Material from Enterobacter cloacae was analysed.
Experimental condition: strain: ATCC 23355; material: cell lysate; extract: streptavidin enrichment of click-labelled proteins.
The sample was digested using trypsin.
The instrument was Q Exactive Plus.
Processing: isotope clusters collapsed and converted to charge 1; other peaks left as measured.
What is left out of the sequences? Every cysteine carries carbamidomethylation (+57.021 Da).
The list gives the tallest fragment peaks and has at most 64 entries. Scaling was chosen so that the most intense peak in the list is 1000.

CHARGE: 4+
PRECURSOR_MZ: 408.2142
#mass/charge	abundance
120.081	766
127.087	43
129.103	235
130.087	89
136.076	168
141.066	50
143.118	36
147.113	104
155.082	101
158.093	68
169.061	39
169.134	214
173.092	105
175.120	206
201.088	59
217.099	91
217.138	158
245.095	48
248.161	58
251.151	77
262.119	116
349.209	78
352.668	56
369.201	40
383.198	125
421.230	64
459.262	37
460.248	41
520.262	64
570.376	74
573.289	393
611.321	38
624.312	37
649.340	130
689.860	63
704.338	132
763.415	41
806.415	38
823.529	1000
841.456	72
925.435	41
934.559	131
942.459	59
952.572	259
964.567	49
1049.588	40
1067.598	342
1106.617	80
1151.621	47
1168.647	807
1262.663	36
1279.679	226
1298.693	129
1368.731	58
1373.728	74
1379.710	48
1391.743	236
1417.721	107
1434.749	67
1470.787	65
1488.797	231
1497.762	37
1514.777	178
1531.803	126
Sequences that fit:
1. FNAETDEPRPGLKR (confidence 99%)
Modifications: none; Elemental formula: C70H112N22O23; Calculated monoisotopic mass: 1628.8271 Da; Precursor error: +0.4 ppm; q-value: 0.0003; Source protein: Sulfurtransferase (sseA, A0A7H8UHI2); Position in protein: 180-193; Residues the ladder does not order: F1-N2, A3-E4, P8-R9, P10-K13
Identified fragments:
- y7+, 823.529
- y10+, 1168.647
- Imm-F, 120.081
- y9+, 1067.598
- y8+, 952.572
- y11-H2O+, 1279.679
- y1+, 175.120
- y8-H2O+, 934.559
- b2+, 262.119
- internal AE-CO, 173.092
- internal PG, 155.082
- y5+, 570.376
- y1-NH3+, 158.093
- internal AE, 201.088
- y12+, 1368.731
- b2-NH3+, 245.095
- y10-NH3+, 1151.621
- internal PG-CO, 127.087
- y9-H2O+, 1049.588